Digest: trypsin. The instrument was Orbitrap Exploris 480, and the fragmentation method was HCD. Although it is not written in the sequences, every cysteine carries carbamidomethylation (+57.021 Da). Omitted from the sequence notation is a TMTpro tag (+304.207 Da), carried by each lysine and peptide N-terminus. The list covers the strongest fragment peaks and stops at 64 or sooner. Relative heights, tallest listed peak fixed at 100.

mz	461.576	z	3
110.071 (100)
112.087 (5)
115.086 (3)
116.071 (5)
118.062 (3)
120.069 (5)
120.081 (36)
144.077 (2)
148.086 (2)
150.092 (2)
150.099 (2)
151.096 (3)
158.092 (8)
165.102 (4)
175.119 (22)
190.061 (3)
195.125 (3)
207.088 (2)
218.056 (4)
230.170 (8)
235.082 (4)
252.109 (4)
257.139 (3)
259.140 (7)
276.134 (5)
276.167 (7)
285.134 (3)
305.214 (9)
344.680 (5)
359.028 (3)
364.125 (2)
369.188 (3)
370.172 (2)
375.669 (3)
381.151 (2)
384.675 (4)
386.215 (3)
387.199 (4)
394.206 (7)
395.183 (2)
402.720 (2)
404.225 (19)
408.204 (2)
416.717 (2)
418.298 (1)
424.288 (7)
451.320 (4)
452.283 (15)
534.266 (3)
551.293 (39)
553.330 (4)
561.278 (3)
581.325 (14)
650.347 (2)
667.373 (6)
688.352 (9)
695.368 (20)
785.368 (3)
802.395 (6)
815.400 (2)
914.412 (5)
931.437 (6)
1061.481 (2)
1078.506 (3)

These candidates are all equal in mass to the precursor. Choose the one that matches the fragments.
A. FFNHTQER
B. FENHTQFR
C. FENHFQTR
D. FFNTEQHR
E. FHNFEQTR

FENHFQTR (C).

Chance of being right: 99%
Assigned peaks: {"y1": 175.119, "y2": 276.167, "y3": 404.225, "y4": 551.293, "y5": 688.352, "y5++": 344.680, "y6": 802.395, "y7": 931.437, "b1": 452.283, "b2": 581.325, "b3": 695.368, "b4++": 416.717, "y1-NH3": 158.092, "y2-NH3": 259.140, "y3-H2O": 386.215, "y3-NH3": 387.199, "y4-NH3": 534.266, "y6-NH3": 785.368, "y7-NH3": 914.412, "b4-NH3": 815.400, "b4-NH3++": 408.204, "a1": 424.288, "a2": 553.330, "a3": 667.373, "int. NH": 252.109, "int. HF-CO": 257.139, "int. FQ": 276.134, "int. HF": 285.134, "int. ENH": 381.151, "immonium H": 110.071, "immonium R-NH3": 112.087, "immonium F": 120.081, "whole tag": 305.214}